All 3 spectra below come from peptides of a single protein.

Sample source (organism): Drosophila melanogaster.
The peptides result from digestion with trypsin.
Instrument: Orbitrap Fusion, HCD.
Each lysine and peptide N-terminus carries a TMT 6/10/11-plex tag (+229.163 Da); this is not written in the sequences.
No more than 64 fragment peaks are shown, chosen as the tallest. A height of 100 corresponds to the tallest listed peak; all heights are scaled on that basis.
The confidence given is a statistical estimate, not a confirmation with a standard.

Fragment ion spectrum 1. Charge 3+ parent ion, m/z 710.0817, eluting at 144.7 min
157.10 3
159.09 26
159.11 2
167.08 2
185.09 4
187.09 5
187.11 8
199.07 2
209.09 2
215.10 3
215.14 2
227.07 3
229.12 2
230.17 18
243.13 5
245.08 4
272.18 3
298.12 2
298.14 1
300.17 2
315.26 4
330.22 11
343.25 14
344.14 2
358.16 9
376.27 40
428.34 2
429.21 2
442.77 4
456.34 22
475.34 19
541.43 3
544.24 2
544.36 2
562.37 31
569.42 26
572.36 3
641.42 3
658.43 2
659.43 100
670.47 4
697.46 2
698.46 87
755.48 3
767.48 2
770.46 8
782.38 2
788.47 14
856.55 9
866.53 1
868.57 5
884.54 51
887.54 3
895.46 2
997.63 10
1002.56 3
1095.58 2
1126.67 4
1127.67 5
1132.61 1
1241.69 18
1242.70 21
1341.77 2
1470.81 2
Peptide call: ILIEWLEDVEPSVK, probability 0.99
Peak labels: [(157.10, "internal PS-CO"), (159.09, "immonium W"), (159.11, "internal SV-CO"), (167.08, "internal PS-H2O"), (185.09, "internal PS"), (187.11, "internal SV"), (215.10, "internal DV"), (215.14, "internal IE-CO"), (227.07, "internal ED-H2O"), (229.12, "internal VE"), (230.17, "cleaved tag"), (243.13, "internal IE"), (245.08, "internal ED"), (272.18, "internal WL-CO"), (300.17, "internal WL"), (315.26, "a1"), (330.22, "y4^2"), (343.25, "b1"), (344.14, "internal EDV"), (358.16, "internal LED"), (376.27, "y1"), (428.34, "a2"), (429.21, "internal IEW"), (456.34, "b2"), (475.34, "y2"), (541.43, "a3"), (544.24, "internal WLED"), (544.36, "y3-H2O"), (562.37, "y3"), (569.42, "b3"), (641.42, "y4-H2O"), (659.43, "y4"), (670.47, "a4"), (698.46, "b4"), (770.46, "y5-H2O"), (788.47, "y5"), (856.55, "a5"), (866.53, "b5-H2O"), (884.54, "b5"), (887.54, "y6"), (997.63, "b6"), (1002.56, "y7"), (1126.67, "b7"), (1127.67, "b7 M+1"), (1241.69, "b8"), (1242.70, "b8 M+1")]

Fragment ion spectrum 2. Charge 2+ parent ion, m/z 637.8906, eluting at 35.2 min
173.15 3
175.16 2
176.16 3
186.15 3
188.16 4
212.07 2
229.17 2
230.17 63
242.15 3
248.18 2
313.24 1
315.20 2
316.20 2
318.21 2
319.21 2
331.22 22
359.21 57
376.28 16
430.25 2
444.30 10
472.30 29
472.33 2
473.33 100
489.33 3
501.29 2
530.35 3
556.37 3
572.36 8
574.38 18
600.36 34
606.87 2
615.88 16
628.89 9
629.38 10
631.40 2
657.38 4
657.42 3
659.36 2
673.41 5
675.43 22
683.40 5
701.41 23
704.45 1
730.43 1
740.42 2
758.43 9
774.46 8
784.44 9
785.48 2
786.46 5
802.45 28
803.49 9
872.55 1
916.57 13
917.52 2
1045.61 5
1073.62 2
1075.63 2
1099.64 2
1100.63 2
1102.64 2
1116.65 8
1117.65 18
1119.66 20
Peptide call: ELQTTPK, probability 0.99
Peak labels: [(230.17, "cleaved tag"), (242.15, "internal LQ"), (331.22, "a1"), (359.21, "b1"), (376.28, "y1"), (444.30, "a2"), (472.30, "b2"), (473.33, "y2"), (556.37, "y3-H2O"), (572.36, "a3"), (574.38, "y3"), (600.36, "b3"), (628.89, "precursor-H2O^2"), (629.38, "precursor-NH3^2"), (657.42, "y4-H2O"), (673.41, "a4"), (675.43, "y4"), (683.40, "b4-H2O"), (701.41, "b4"), (774.46, "a5"), (784.44, "b5-H2O"), (785.48, "y5-H2O"), (786.46, "y5-NH3"), (802.45, "b5"), (803.49, "y5"), (916.57, "y6")]

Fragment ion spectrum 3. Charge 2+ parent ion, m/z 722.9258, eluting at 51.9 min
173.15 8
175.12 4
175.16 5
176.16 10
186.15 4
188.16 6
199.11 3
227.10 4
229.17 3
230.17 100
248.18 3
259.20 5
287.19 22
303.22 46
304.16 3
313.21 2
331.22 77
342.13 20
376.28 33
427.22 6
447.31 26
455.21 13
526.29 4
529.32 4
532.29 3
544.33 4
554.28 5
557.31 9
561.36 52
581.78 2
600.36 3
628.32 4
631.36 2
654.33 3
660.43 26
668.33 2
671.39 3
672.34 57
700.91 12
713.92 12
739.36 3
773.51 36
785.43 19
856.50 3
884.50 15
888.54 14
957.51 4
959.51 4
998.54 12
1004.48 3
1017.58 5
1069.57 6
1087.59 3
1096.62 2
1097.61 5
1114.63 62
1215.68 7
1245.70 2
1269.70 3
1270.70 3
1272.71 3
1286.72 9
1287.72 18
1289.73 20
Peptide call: TPEDLVNAK, probability 0.99
Peak labels: [(199.11, "internal PE-CO"), (227.10, "internal PE"), (230.17, "cleaved tag"), (303.22, "a1"), (331.22, "b1"), (342.13, "internal PED"), (376.28, "y1"), (447.31, "y2"), (455.21, "internal PEDL"), (529.32, "a3"), (544.33, "y3-NH3"), (554.28, "internal PEDLV"), (557.31, "b3"), (561.36, "y3"), (654.33, "b4-H2O"), (660.43, "y4"), (668.33, "internal PEDLVN"), (672.34, "b4"), (713.92, "precursor-H2O^2"), (773.51, "y5"), (785.43, "b5"), (856.50, "a6"), (884.50, "b6"), (888.54, "y6"), (998.54, "b7"), (1017.58, "y7"), (1069.57, "b8"), (1096.62, "y8-H2O"), (1097.61, "y8-NH3"), (1114.63, "y8")]

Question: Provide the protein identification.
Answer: Muscle-specific protein 300 kDa (Msp300, M9MRD1).